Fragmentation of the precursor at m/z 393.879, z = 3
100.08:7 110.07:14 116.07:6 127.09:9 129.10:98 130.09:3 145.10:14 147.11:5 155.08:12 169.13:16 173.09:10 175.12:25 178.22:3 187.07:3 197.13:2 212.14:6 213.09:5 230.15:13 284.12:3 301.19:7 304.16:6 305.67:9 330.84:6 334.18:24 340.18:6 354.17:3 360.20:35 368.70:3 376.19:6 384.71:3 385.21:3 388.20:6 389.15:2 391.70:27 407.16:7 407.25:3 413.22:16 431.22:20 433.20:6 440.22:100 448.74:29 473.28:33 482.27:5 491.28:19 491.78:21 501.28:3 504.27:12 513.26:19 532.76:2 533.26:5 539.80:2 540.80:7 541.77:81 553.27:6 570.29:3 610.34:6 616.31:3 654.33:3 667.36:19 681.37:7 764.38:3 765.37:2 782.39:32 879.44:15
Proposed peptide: VVTPDGHGKNR (0.60) / GPGPREAVPSGR (0.15)
Precursor neutral mass: 1178.615 Da
What each peak is under the best match:
ion	m/z
y1	175.12
y7-H2O	765.37
parent-NH3³⁺	388.20
Imm-H	110.07

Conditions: Recorded for this sample: run type: standard; material: synthetic tryptic peptide pool. Instrument used: Orbitrap Fusion ETD. Fragmentation used: HCD. Origin: chemical peptide synthesis.